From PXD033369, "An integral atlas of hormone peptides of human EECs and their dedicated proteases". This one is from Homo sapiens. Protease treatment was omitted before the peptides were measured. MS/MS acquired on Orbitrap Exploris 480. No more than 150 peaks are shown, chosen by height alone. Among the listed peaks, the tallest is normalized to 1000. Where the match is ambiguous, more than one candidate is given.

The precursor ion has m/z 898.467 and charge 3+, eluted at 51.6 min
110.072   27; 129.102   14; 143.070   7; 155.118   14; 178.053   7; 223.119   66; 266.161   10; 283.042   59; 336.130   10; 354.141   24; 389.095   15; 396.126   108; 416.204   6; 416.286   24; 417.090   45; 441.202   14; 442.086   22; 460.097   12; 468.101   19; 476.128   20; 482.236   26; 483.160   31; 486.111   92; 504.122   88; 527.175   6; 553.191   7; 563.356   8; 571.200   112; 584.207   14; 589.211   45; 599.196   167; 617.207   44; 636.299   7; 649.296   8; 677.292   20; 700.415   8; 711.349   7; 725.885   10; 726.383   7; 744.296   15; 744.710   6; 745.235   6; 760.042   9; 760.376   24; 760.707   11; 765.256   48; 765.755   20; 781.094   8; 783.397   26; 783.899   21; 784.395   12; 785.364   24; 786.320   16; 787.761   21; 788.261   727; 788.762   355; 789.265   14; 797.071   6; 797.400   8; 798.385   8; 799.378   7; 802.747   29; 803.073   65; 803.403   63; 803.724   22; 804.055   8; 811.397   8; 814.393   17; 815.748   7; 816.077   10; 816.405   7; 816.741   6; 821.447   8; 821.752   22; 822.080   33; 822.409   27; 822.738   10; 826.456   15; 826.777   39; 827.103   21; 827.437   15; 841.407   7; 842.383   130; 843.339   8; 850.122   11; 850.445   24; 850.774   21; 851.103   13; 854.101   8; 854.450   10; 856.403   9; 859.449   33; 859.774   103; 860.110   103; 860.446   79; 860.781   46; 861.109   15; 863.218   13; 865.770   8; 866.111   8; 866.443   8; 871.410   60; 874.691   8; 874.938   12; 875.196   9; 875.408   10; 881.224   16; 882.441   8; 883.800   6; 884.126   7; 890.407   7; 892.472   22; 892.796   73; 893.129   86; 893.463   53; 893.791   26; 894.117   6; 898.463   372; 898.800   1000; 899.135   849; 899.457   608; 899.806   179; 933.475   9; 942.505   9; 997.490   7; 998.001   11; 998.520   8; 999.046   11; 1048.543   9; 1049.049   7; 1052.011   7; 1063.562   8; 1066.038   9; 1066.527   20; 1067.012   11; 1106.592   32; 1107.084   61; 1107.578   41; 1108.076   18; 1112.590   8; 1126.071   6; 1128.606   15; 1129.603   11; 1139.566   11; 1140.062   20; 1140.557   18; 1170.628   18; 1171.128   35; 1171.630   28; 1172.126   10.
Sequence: DTHKSEIAHRFKDLGEEHFKGLV
Estimated probability: 90%
Calculated monoisotopic mass: 2692.3721 Da
Explained intensity: 40%
Source protein: Albumin (ALB, P02769)
Location: 25-47
Protein's organism: Bos taurus
Precursor neutral mass: 2692.379 Da
Order not shown by the fragments: D1-H3, S5-I7, H9-K12, L14-E17, K20-V23
Assignments:
416.286 → y(4)
563.356 → y(5)
700.415 → y(6)
1128.606 → y(10)
1106.592 → y(19)^2
1170.628 → y(20)^2
354.141 → b(3)
482.236 → b(4)
811.397 → b(7)
882.441 → b(8)
725.885 → b(12)^2
783.397 → b(13)^2
997.490 → b(17)^2
1139.566 → b(19)^2
336.130 → b(3)-H2O
859.449 → b(15)-H2O^2
892.472 → precursor-H2O^3
892.796 → precursor-NH3^3
898.463 → precursor^3
110.072 → H immonium
726.383 → b(12)^2 M+1
783.899 → b(13)^2 M+1
784.395 → b(13)^2 M+2
893.129 → precursor-NH3^3 M+1
893.463 → precursor-NH3^3 M+2
893.791 → precursor-NH3^3 M+3
898.800 → precursor^3 M+1
899.135 → precursor^3 M+2
998.001 → b(17)^2 M+1
1107.084 → y(19)^2 M+1
1107.578 → y(19)^2 M+2
1108.076 → y(19)^2 M+3
1129.603 → y(10) M+1
1140.062 → b(19)^2 M+1
1140.557 → b(19)^2 M+2
1171.128 → y(20)^2 M+1
1171.630 → y(20)^2 M+2
1172.126 → y(20)^2 M+3